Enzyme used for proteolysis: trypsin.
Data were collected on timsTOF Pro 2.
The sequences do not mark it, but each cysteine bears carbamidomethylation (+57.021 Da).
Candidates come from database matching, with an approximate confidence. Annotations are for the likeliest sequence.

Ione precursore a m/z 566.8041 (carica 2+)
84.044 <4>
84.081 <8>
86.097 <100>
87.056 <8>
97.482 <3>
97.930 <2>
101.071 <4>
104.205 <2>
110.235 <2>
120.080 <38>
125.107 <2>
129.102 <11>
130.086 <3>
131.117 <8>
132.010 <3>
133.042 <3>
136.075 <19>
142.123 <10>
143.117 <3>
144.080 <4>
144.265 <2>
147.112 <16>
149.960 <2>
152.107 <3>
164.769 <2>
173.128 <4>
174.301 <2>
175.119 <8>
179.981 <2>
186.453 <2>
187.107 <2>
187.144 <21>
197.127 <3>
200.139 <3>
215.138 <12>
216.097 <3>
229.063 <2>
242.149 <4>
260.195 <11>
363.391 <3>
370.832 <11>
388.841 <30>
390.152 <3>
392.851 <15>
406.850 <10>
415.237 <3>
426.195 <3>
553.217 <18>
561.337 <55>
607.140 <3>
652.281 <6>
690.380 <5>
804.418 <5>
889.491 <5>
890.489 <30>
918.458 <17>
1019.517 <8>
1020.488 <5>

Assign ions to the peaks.
84.04 (immonium E-H2O); 84.08 (immonium K-NH3); 86.10 (immonium L/I); 87.06 (immonium N); 120.08 (immonium F); 129.10 (y1-H2O); 130.09 (y1-NH3); 147.11 (y1); 187.14 (a2); 197.13 (b2-H2O); 215.14 (b2); 216.10 (int TN); 260.20 (y2); 426.20 (b4-NH3); 561.34 (y5); 652.28 (b6-NH3); 690.38 (y6); 804.42 (y7); 918.46 (y8); 1019.52 (y9)

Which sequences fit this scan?
LTNNEPGFLK [99%]

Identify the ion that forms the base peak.
m/z 86.097 is immonium L/I: the immonium ion of leucine or isoleucine.